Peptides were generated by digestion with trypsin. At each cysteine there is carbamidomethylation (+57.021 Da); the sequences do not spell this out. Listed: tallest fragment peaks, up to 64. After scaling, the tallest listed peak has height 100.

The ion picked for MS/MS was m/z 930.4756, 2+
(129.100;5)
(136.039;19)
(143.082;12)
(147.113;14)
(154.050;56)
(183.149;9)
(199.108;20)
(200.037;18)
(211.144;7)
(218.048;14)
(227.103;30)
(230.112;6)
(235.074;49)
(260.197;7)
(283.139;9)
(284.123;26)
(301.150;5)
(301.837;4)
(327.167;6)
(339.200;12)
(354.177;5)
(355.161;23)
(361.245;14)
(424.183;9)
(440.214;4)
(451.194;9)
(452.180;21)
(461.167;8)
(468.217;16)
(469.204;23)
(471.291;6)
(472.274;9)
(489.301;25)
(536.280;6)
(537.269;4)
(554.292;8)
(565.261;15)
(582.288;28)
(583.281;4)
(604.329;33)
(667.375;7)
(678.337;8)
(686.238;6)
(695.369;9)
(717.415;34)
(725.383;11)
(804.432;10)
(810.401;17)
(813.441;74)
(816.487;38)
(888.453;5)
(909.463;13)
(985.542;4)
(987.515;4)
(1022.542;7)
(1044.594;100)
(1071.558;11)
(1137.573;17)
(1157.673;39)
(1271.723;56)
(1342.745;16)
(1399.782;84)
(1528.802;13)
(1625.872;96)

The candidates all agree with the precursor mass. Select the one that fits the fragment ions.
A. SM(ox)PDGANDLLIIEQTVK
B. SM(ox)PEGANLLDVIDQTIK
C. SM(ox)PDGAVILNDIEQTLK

Answer B: SM(ox)PEGANLLDVIDQTIK.

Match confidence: almost certain
Ions assigned: 147.11 [y1] | 199.11 [PE-CO internal] | 227.10 [PE internal] | 230.11 [QT internal] | 235.07 [b2] | 260.20 [y2] | 284.12 [PEG internal] | 355.16 [PEGA internal] | 361.25 [y3] | 461.17 [b4] | 469.20 [PEGAN internal] | 471.29 [y4-H2O] | 472.27 [y4-NH3] | 489.30 [y4] | 582.29 [PEGANL internal] | 604.33 [y5] | 686.24 [b7-NH3] | 717.42 [y6] | 804.43 [y15-H2O(2+)] | 813.44 [y15(2+)] | 816.49 [y7] | 1044.59 [y9] | 1157.67 [y10] | 1271.72 [y11] | 1342.75 [y12] | 1399.78 [y13] | 1625.87 [y15]